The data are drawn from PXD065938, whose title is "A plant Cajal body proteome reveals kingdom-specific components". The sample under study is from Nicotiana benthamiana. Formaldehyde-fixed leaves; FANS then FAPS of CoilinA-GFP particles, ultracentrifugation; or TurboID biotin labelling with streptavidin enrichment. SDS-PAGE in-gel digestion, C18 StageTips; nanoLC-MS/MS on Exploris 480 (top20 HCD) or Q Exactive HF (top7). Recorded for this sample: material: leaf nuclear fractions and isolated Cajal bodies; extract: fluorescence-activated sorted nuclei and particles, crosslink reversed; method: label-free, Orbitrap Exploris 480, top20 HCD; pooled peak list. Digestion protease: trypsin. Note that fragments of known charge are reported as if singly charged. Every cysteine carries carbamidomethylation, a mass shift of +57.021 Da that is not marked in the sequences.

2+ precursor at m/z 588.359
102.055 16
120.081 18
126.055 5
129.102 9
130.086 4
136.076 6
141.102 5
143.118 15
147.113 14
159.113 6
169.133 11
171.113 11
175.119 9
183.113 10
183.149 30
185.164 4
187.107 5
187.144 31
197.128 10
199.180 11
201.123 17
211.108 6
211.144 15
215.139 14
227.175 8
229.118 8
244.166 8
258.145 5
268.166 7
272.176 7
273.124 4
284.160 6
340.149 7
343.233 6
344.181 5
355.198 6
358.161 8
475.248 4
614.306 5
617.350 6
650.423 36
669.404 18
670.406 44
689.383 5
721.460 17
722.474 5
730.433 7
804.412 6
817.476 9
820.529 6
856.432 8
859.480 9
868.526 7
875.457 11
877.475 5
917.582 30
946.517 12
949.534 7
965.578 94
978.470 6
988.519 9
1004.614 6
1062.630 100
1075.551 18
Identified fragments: 147.113 [y1]; 244.166 [y2]; 868.526 [y9]; 965.578 [y10]; 1062.630 [y11]; 211.144 [b2]; 129.102 [y1-H2O]; 130.086 [y1-NH3]; 183.149 [a2]
Top candidate: LPPGGLAVLNPK - highly likely, 90%
PTMs: none
Calculated mass: 1174.7074 Da
Share of listed intensity explained: 33%
Bond coverage: 5 of 11
Order not fixed by the main ion series: G4-N10